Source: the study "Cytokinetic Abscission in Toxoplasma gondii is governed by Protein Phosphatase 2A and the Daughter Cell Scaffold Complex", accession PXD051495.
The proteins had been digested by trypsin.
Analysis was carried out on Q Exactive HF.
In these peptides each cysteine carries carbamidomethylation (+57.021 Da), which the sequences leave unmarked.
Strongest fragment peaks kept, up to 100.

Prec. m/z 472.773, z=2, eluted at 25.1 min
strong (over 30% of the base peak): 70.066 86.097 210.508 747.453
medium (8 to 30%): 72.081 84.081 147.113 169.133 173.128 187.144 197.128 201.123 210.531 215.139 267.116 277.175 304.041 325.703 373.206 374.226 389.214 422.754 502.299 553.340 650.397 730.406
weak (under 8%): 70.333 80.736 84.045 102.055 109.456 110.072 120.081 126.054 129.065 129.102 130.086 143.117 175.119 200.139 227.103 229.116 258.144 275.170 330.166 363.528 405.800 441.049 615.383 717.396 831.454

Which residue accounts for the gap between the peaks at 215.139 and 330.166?
The gap is 115.027, which matches aspartate (D), residue mass 115.027.

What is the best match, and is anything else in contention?
- LTDIINQK: almost certain

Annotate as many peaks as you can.
| m/z | ion |
|---|---|
| 147.113 | y1 |
| 275.170 | y2 |
| 389.214 | y3 |
| 502.299 | y4 |
| 615.383 | y5 |
| 730.406 | y6 |
| 831.454 | y7 |
| 215.139 | b2 |
| 330.166 | b3 |
| 129.102 | y1-H2O |
| 130.086 | y1-NH3 |
| 258.144 | y2-NH3 |
| 197.128 | b2-H2O |
| 187.144 | a2 |
| 84.045 | imm(Q-NH3) |
| 84.081 | imm(K-NH3) |
| 86.097 | imm(L/I) |

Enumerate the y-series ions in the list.
y1, y2, y3, y4, y5, y6 and y7.